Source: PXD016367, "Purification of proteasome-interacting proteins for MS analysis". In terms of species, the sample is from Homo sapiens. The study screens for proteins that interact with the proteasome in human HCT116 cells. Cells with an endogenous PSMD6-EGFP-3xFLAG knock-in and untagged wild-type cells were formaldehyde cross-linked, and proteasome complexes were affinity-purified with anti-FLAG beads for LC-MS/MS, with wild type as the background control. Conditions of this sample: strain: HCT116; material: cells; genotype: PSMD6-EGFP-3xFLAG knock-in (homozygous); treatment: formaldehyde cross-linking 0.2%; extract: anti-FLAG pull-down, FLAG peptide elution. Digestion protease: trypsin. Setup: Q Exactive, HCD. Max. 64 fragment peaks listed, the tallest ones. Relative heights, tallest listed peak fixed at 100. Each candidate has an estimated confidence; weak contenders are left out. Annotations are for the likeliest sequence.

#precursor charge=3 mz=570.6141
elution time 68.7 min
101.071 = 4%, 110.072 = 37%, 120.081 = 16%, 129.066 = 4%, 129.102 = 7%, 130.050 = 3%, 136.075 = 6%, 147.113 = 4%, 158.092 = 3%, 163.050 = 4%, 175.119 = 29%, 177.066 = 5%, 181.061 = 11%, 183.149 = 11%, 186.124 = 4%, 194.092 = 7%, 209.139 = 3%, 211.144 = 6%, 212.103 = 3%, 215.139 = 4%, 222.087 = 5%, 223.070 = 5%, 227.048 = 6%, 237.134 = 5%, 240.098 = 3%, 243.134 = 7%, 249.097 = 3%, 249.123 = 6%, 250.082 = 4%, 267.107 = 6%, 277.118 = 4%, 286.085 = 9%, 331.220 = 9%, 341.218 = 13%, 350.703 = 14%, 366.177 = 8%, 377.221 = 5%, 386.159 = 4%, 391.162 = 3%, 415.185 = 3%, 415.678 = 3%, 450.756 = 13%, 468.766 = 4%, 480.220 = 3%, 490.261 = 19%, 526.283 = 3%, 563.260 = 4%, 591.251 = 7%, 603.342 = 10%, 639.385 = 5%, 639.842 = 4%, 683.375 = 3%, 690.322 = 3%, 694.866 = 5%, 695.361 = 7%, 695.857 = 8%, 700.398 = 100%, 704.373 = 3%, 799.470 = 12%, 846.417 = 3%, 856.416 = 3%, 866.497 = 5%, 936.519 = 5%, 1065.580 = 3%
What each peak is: y1 175.12; y4 490.26; y5 603.34; y6 700.40; y6^2+ 350.70; y7 799.47; y8 936.52; y8^2+ 468.77; y11^2+ 639.84; y1-NH3 158.09; y6-NH3 683.38; y12-H2O^2+ 694.87; y12-NH3^2+ 695.36; b2-CH4SO 240.10; b2-H2O 286.09; a1 129.07; int. PL-CO 183.15; int. HV-CO 209.14; int. PL 211.14; int. HV 237.13; int. EH-H2O 249.10; int. EH 267.11; int. VEH 366.18; int. NVEH 480.22; int. PLSLD 526.28; imm. Q 101.07; imm. H 110.07; y12-NH3^2+ isotope 695.86
Leading candidate: [Acetyl]-NM[Oxidation]QNVEHVPLSLDR - strong
Chemical formula: C71H116N22O25S; Theoretical neutral mass: 1708.8203 Da; Precursor error: +0.1 ppm; Measured neutral mass: 1708.820 Da